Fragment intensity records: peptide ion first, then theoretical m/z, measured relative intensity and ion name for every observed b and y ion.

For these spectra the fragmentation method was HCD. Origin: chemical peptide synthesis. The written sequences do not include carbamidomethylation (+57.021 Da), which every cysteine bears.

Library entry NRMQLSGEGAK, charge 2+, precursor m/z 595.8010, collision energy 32
147.113  94 y1
218.150  32 y2
271.151  19 b2
275.171  95 y3
365.687  3 b6^2
402.192  9 b3
404.214  10 y4
458.719  7 b8^2
461.235  25 y5
487.230  14 b9^2
530.250  33 b4
538.779  6 y10^2
548.267  33 y6
643.334  46 b5
661.352  17 y7
730.366  32 b6
787.388  33 b7
789.410  9 y8
916.431  92 b8
920.451  28 y9
973.452  83 b9
1044.489  100 b10

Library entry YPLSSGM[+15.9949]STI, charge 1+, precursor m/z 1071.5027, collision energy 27
261.123  44 b2
374.207  25 b3
461.239  45 b4
548.271  48 b5
605.293  34 b6
611.271  26 y6
698.303  73 y7
752.328  90 b7
811.387  35 y8
839.360  56 b8
908.439  100 y9
940.408  36 b9

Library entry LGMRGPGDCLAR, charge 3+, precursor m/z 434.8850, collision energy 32
171.113  6 b2
175.119  32 y1
246.156  11 y2
258.142  10 b5^2
260.139  1 y4^2
359.240  6 y3
394.690  1 y7^2
423.200  1 y8^2
458.254  1 b4
472.707  1 b9^2
501.251  4 y9^2
515.276  2 b5
519.271  14 y4
566.771  16 y10^2
595.282  100 y11^2
634.298  3 y5
669.350  1 b7
691.319  3 y6
784.377  4 b8
788.372  3 y7
845.393  8 y8
944.408  1 b9

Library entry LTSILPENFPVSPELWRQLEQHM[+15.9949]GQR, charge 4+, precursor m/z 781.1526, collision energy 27
215.139  10 b2
302.171  8 b3
415.255  11 b4
528.339  8 b5
608.637  5 y14^3
703.022  13 y17^3
863.926  3 y13^2
865.424  100 y21^3
903.118  13 y22^3
912.452  16 y14^2
955.968  16 y15^2
1005.502  5 y16^2
1054.029  81 y17^2
1127.563  6 y18^2
1184.584  14 y19^2
1297.632  8 y21^2